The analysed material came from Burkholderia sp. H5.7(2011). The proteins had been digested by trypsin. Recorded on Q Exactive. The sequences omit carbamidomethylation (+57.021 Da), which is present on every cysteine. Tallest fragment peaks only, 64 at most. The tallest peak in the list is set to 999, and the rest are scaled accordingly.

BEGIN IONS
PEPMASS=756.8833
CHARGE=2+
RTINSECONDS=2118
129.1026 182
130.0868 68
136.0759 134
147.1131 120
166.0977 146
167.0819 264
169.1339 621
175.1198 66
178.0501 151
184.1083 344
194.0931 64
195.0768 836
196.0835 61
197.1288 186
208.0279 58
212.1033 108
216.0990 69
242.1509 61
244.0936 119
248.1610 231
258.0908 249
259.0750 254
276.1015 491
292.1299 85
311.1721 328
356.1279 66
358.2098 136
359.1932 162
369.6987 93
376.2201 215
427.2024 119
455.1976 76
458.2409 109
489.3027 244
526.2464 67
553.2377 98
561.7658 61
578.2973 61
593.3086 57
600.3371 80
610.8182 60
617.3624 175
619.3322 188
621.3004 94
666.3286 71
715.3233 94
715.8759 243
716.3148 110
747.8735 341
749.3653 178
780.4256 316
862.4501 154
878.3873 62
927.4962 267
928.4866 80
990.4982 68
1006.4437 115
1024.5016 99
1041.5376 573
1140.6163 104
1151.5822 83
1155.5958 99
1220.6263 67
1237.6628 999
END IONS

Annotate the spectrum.
y(10) (1237.6628) | int PV-CO (169.1339) | y(8) (1041.5376) | b(2) (276.1015) | precursor-H2O²⁺ (747.8735) | int PVN (311.1721) | y(6) (780.4256) | y(7) (927.4962) | b(2)-NH3 (259.0750) | b(2)-H2O (258.0908) | y(4) (489.3027) | y(2) (248.1610) | y(3) (376.2201) | y(10)²⁺ (619.3322) | int PV (197.1288) | y(1)-H2O (129.1026) | int PVNFYQ (749.3653) | y(5) (617.3624) | y(3)-NH3 (359.1932) | y(3)-H2O (358.2098) | imm Y (136.0759) | y(1) (147.1131) | b(8)-H2O (1006.4437) | b(6)-NH3 (716.3148) | int PVNF (458.2409) | b(2)-CH4SO (212.1033) | y(9) (1140.6163) | int NFYQ (553.2377) | b(6)-H2O (715.3233) | int PVNFY (621.3004) | int YQ (292.1299) | y(5)-NH3 (600.3371) | b(4)-NH3 (455.1976) | y(1)-NH3 (130.0868) | y(10)-NH3 (1220.6263) | b(3)-NH3 (356.1279) | b(7)-H2O (878.3873) | int QI (242.1509) | y(10)-NH3²⁺ (610.8182)

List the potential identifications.
QM(+15.99)PVNFYQIQTK
Confidence: 99%

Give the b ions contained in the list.
b2.